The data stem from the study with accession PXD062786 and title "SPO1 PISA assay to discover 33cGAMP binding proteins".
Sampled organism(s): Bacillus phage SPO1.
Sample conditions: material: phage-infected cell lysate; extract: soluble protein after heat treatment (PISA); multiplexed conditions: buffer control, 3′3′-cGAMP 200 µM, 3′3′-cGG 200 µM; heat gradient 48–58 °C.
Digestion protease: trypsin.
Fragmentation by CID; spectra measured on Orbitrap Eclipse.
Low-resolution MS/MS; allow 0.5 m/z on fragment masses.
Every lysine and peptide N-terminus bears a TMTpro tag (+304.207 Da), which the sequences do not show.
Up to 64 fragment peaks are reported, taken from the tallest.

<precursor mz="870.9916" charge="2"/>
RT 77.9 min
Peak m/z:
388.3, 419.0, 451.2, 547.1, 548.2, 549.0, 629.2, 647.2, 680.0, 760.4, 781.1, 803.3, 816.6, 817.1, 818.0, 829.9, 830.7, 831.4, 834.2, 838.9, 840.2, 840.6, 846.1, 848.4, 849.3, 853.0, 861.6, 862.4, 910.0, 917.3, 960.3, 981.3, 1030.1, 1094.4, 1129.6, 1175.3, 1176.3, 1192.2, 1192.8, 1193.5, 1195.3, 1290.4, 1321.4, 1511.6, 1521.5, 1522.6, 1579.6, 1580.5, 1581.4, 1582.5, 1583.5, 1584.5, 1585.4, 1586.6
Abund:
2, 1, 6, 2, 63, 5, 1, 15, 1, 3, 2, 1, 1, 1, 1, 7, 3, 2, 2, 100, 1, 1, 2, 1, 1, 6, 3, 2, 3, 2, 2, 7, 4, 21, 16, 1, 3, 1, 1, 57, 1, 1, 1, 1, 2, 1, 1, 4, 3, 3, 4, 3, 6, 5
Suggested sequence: NM[Oxidation]NTEAIVPK - near certain
Chemical formula: C63[13C]14H131N15[15N]4O23S
Calculated monoisotopic mass: 1739.9737 Da
Precursor error: -2.9 ppm
Explained intensity: 47%
Backbone bonds with an ion: 6 of 9
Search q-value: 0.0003
Order not shown by the fragments: N1-T4
Fragment assignments:
ion	m/z
y1	451.2
y2	548.2
y3	647.2
y4	760.4
y5	831.4
y6	960.3
b4	781.1
b5	910.0
b6	981.3
b7	1094.4
b8	1193.5
b8-NH3	1176.3